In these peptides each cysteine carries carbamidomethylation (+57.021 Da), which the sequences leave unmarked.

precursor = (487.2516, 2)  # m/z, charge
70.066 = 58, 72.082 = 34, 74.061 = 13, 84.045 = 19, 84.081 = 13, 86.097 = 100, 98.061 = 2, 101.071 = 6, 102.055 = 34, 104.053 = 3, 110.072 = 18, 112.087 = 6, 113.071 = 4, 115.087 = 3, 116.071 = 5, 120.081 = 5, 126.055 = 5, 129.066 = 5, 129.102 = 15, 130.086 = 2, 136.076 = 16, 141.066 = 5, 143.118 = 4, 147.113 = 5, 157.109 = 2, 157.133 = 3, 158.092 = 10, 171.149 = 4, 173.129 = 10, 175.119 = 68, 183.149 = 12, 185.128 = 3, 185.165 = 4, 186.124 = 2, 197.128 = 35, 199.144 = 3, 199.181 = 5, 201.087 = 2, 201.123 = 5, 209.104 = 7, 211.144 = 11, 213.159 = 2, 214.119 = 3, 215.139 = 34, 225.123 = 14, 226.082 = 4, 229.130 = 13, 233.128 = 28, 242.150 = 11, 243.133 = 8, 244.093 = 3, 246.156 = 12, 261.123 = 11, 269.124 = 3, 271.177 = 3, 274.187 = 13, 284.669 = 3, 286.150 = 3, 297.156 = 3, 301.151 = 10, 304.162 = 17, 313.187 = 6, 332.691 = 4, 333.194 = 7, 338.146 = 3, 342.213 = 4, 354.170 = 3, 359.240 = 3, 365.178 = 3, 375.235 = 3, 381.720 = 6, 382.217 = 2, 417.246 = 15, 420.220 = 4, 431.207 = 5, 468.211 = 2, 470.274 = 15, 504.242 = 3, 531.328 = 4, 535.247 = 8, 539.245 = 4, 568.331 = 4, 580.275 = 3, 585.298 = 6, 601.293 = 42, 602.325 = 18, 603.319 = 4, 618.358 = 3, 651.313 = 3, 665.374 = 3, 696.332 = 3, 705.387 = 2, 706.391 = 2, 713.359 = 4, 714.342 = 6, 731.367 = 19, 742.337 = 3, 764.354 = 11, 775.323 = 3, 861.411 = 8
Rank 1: ELENALER 70%; or ELENAIER 30%
I/L variants: identical fragment masses.
Neutral mass: 972.489 Da
Labelled peaks (best match): 84.045 imm(E-18); 86.097 imm(L/I); 102.055 a(1); 112.087 imm(R-17); 157.109 y(1)-18; 158.092 y(1)-17; 175.119 y(1); 215.139 a(2); 225.123 b(2)-18; 243.133 b(2); 286.150 y(2)-18; 304.162 y(2); 354.170 b(3)-18; 417.246 y(3); 468.211 b(4)-18; 470.274 y(4)-18; 539.245 b(5)-18; 585.298 y(5)-17; 602.325 y(5); 713.359 y(6)-18; 714.342 y(6)-17; 731.367 y(6)
Looks chimeric with: IPYPEEAR/2 at m/z 487.75, with 211.144 b(2); 246.156 y(2); 504.242 y(4); 601.293 y(5); 764.354 y(6); 861.411 y(7)

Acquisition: The sample was sourced from Myxococcus xanthus DK 1622. Digestion: trypsin. Data were collected on Q Exactive.